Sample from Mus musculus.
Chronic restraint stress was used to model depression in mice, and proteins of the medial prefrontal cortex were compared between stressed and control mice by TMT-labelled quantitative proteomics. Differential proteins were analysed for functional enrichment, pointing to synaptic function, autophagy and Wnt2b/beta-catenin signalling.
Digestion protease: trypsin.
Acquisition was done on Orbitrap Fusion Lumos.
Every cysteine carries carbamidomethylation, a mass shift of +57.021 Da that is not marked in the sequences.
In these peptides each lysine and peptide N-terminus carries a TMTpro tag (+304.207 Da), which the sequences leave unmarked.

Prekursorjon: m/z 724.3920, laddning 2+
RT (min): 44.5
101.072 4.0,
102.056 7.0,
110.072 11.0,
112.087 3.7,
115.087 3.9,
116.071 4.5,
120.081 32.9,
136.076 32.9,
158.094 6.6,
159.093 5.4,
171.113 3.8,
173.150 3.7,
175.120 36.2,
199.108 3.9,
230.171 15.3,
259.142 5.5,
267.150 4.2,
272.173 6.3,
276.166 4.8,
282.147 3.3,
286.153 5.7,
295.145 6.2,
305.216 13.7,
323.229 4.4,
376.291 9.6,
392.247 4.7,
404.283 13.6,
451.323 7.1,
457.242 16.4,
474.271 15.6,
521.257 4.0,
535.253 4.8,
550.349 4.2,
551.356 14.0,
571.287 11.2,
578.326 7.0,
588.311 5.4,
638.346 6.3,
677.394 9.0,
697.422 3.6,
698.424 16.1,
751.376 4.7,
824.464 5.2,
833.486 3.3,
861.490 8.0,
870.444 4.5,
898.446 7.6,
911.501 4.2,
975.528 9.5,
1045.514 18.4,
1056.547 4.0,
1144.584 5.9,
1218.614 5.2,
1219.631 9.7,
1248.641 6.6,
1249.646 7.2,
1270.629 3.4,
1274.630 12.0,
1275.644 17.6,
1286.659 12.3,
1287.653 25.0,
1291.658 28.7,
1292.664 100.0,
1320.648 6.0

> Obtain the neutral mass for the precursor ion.
1446.769 Da, from (m/z − 1.00728) × 2.

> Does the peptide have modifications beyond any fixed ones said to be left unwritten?
No modification to report.

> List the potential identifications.
SWVFSYAQR (very high, 99%)

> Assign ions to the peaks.
Q immonium (101.07); R-NH3 immonium (112.09); F immonium (120.08); Y immonium (136.08); y1-NH3 (158.09); W immonium (159.09); y1 (175.12); y2-NH3 (286.15); cleaved tag (305.22); b1 (392.25); b2 (578.33); b3 (677.39); b4 (824.46); y7 (870.44); b5 (911.50)
Another precursor seems to contribute: VFFYNPTTR, 2+, precursor 724.90. Ions: y2 (276.17); y4 (474.27); b2 (551.36); y5 (588.31); b3 (698.42); y6 (751.38); y7 (898.45); b5 (975.53); y8 (1045.51)